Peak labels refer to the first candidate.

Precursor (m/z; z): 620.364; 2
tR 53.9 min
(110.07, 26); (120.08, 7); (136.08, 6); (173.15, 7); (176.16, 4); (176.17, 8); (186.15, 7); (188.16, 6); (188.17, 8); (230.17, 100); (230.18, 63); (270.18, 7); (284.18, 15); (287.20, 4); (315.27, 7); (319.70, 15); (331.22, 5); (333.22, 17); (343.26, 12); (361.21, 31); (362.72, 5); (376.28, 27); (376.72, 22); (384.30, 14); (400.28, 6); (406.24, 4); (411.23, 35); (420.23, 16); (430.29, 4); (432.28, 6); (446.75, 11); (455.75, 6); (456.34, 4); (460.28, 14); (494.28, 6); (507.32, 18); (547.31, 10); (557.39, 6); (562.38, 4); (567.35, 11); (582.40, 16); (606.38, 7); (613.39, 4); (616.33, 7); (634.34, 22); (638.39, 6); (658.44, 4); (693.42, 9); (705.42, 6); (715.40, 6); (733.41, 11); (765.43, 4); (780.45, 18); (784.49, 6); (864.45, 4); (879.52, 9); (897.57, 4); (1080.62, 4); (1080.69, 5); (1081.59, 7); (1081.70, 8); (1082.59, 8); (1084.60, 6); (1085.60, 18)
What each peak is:
- y(1) +K[+229.1629], 376.28
- y(2) +M, 507.32
- y(3) +V, 606.38
- y(4) +S, 693.42
- y(5) +S, 780.45
- y(6) +V, 879.52
- b(1) +[+229.1629]-M, 361.21
- b(2) +V, 460.28
- b(3) +S, 547.31
- b(4) +S, 634.34
- b(5) +V, 733.41
- b(6) +M, 864.45
- b(4)-H2O, 616.33
- b(5)-H2O, 715.40
- a(1), 333.22
- a(2), 432.28
- a(5), 705.42
- intact tag, 230.17
Assignment: [+229.1629]-MVSSVMK[+229.1629]
Conf.: near certain
Calculated monoisotopic mass: 1238.7132 Da | Share of listed intensity explained: 41% | Observed mass: 1238.713 Da

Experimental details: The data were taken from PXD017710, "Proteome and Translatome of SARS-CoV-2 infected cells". Organism(s): Homo sapiens. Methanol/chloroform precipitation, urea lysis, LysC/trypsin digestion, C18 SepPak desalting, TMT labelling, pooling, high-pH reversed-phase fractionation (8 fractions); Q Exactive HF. Conditions of this sample: run type: fraction series; material: cells; fraction: 7. Proteins were digested with trypsin. These are HCD spectra acquired on Q Exactive HF.